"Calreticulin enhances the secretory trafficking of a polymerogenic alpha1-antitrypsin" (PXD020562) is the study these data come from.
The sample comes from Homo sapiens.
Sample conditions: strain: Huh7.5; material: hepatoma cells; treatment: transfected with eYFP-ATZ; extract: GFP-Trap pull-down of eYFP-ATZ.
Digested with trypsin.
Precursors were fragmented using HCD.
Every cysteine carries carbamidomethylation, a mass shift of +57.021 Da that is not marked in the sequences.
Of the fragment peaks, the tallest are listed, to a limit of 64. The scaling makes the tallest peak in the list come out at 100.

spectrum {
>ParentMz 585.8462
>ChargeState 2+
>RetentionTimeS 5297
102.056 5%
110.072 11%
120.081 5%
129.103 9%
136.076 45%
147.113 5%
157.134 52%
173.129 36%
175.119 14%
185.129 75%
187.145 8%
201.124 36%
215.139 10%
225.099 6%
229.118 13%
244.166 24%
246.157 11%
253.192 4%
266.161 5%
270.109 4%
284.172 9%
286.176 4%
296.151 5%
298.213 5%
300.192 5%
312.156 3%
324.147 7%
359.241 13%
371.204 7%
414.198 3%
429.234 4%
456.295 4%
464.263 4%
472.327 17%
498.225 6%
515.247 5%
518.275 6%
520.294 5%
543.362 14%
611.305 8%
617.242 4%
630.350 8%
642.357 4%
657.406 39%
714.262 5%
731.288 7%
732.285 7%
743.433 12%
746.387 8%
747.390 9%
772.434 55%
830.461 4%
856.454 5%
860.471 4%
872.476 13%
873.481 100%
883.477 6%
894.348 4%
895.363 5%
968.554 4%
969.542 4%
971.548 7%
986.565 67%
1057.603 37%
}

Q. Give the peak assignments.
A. y1+ +R at 175.119, y2+ +A at 246.157, y3+ +I at 359.241, y4+ +L at 472.327, y5+ +A at 543.362, y6+ +N at 657.406, y7+ +D at 772.434, y8+ +T at 873.481, y9+ +L at 986.565, y10+ +A at 1057.603, b2+ +IA at 185.129, b3+ +L at 298.213, y8-NH3+ at 856.454, y9-H2O+ at 968.554, y9-NH3+ at 969.542, b6-NH3+ at 611.305, a2+ at 157.134, int(LT-CO) at 187.145, int(LT) at 215.139, int(ALT) at 286.176, int(DNAL) at 414.198

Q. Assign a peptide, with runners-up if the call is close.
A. IALTDNALIAR
Certainty: 99%
Further peaks fit a co-eluting peptide: KDDEENYLDLFSHK (3+), giving y1+ at 147.113, y2+ at 284.172, y3+ at 371.204, y4+ at 518.275, b5+ at 617.242, b6+ at 731.288, y6+ at 746.387, b7+ at 894.348